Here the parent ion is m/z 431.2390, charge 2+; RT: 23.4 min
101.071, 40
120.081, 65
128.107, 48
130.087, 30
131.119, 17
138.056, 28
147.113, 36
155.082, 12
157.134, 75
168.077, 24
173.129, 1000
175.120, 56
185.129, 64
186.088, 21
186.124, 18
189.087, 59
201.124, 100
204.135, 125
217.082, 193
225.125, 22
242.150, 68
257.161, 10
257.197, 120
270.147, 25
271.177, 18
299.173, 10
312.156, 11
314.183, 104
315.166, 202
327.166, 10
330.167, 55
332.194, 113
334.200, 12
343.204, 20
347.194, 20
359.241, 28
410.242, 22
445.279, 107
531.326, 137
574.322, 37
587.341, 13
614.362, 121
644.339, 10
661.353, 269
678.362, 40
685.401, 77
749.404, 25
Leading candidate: SLSEIQGK, probability 99%
Mods: none | Monoisotopic mass: 860.4603 Da | Intensity explained: 71% | Cleavages seen: 6 of 7 | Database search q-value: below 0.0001 | Protein: DNA-directed RNA polymerase subunit alpha (rpoA, A0A0B7GX48) | Neutral mass: 860.463 Da | Order not fixed by the main ion series: S1-L2
Peak annotations: 101.071 is immonium Q; 130.087 is y1-17; 147.113 is y1; 173.129 is a2; 186.088 is int(QG); 186.124 is y2-18; 189.087 is int(SE-28); 201.124 is b2; 204.135 is y2; 217.082 is int(SE); 242.150 is int(IQ); 270.147 is b3-18; 299.173 is int(IQG); 312.156 is int(LSE-18); 314.183 is y3-18; 315.166 is y3-17; 330.167 is int(LSE); 332.194 is y3; 445.279 is y4; 574.322 is y5; 661.353 is y6
Probably co-isolated: LAM(ox)TAAIR (2+, m/z 431.75): 175.120 is y1; 185.129 is b2; 359.241 is y3; 531.326 is y5; 678.362 is y6; 749.404 is y7

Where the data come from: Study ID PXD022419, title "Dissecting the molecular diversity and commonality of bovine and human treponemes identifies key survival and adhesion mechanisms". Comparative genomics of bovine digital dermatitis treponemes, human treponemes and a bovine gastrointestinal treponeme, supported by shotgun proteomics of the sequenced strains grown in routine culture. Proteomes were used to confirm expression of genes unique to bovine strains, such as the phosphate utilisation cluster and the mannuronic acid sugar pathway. Conditions of this sample: material: cell pellet. Digestion was done with trypsin. Tandem mass spectra were obtained on Q Exactive.